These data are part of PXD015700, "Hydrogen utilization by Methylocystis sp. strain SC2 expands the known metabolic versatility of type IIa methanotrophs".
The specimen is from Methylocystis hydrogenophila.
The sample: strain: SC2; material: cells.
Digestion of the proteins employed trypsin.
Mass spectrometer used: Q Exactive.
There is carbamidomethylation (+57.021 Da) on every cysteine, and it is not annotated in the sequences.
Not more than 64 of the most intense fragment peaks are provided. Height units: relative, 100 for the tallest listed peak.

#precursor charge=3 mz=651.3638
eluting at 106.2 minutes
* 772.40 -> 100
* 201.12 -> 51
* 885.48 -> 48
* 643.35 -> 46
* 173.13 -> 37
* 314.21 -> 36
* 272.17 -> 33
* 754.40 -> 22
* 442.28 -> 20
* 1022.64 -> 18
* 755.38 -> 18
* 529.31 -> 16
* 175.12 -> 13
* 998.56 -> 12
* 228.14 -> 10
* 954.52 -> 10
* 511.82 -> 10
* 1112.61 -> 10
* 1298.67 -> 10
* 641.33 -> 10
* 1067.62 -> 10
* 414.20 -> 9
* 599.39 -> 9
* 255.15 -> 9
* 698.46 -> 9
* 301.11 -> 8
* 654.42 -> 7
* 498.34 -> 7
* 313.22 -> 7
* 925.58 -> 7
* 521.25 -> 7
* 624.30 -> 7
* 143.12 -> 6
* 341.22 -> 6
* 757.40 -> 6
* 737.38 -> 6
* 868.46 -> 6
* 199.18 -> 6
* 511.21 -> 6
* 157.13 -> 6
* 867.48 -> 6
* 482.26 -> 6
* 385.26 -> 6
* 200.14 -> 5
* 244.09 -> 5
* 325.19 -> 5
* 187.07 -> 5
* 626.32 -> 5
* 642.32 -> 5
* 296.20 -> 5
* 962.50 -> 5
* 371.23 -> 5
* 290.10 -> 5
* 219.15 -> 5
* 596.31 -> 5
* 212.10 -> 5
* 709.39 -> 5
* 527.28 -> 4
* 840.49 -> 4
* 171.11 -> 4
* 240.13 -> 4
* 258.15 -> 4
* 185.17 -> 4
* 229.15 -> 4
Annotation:
175.12 y_1
272.17 y_2
385.26 y_3
442.28 y_4
529.31 y_5
643.35 y_6
772.40 y_7
885.48 y_8
998.56 y_9
1112.61 y_10
1298.67 y_12
201.12 b_2
314.21 b_3
654.42 b_7
840.49 b_9
954.52 b_10
1067.62 b_11
255.15 y_2-NH3
626.32 y_6-NH3
868.46 y_8-NH3
641.33 y_12-NH3^2
296.20 b_3-H2O
173.13 a_2
143.12 int. LG-CO
171.11 int. LG
187.07 int. GE
200.14 int. NL-CO
228.14 int. NL
240.13 int. SGL-H2O
244.09 int. EN
258.15 int. SGL
301.11 int. GEN
341.22 int. NLI
414.20 int. IGEN
Best candidate: SLILGGIGENLIENSGLPR
ID confidence: very strong
Modifications: none
Formula: C85H146N24O28
Error: -2.2 ppm
Order taken from the database: S1-L2, L4-I7, G8-E9